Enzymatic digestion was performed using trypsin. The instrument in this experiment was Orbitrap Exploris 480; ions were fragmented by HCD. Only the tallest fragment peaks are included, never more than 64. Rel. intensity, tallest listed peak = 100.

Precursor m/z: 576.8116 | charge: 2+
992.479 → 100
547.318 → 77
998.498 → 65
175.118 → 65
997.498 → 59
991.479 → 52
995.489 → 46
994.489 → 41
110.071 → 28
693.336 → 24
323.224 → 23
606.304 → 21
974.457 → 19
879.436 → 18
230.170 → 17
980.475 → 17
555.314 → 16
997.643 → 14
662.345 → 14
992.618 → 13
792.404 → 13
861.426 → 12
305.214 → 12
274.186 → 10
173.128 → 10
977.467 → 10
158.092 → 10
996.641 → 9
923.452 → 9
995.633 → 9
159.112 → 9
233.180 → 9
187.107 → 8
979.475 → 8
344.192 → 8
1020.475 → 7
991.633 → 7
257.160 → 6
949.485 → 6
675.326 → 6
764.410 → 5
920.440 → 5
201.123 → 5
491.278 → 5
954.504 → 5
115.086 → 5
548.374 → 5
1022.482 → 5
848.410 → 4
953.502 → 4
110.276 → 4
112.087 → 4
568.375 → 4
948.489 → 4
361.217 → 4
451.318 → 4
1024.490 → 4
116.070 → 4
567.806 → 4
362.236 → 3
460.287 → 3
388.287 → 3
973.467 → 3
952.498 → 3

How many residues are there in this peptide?
It has 8 residues.

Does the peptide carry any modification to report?
Yes, it bears a TMTpro tag on the N-terminus and deamidation on N3.

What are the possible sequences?
(tmtpro)-GEN(deam)SVSVR (very strong)

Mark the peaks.
175.12 [y1], 274.19 [y2], 361.22 [y3], 460.29 [y4], 547.32 [y5], 662.35 [y6], 362.24 [b1], 491.28 [b2], 606.30 [b3], 693.34 [b4], 792.40 [b5], 879.44 [b6], 158.09 [y1-NH3], 257.16 [y2-NH3], 344.19 [y3-NH3], 675.33 [b4-H2O], 861.43 [b6-H2O], 764.41 [a5], 567.81 [prec-H2O 2+], 112.09 [Imm-R-NH3], 305.21 [whole tag]

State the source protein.
Macrophage receptor MARCO (MARCO, Q9UEW3), residues 418 to 425.